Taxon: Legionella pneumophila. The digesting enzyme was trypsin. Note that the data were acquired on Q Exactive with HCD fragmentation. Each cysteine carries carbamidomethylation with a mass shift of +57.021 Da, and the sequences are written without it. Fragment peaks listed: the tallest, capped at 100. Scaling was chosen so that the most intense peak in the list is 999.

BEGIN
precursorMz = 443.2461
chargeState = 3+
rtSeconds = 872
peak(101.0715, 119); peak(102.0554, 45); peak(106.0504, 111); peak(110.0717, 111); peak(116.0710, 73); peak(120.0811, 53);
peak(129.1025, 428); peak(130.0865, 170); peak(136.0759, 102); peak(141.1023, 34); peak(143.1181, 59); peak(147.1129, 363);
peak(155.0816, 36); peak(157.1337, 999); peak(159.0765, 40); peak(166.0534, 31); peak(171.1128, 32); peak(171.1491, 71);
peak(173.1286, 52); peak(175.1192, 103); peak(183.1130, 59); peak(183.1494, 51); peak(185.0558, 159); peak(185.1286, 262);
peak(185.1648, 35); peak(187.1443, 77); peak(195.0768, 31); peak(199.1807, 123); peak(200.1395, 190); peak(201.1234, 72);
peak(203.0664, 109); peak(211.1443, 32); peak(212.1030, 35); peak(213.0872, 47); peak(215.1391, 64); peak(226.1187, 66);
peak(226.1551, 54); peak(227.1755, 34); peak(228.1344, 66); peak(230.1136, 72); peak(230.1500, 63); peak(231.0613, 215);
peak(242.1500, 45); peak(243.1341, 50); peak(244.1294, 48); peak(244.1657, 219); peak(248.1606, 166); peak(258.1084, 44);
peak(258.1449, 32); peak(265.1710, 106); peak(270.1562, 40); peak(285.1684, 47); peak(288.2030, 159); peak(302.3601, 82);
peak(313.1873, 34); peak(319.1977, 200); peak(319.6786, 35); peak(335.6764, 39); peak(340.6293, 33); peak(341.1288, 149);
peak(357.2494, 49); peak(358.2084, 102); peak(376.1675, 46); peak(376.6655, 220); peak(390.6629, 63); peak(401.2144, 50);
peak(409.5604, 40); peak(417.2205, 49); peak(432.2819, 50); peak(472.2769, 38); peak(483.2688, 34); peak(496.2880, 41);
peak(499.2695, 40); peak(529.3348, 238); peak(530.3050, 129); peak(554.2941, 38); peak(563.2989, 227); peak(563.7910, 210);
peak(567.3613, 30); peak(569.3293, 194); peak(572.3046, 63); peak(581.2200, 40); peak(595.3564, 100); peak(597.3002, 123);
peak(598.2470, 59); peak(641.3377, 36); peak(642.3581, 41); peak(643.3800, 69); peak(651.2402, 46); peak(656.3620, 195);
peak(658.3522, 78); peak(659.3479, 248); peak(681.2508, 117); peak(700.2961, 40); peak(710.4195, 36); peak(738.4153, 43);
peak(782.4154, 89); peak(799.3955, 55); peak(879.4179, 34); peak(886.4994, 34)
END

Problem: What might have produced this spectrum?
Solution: AIQEDKNPLATK (confidence 0.99)

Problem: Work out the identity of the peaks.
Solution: imm(Q) 101.0715; imm(E) 102.0554; y2-NH3++ 116.0710; y1-H2O 129.1025; y1-NH3 130.0865; y1 147.1129; a2 157.1337; b2 185.1286; y2-H2O 230.1500; y2 248.1606; y5++ 265.1710; b3 313.1873; y3 319.1977; y4 432.2819; y9-H2O++ 499.2695; y5 529.3348; y10-H2O++ 563.2989; y10-NH3++ 563.7910; y10++ 572.3046; y6 643.3800; b7 799.3955; b8-NH3 879.4179; y8 886.4994

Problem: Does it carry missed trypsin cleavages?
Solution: Missed cleavage count: 1; located after K6.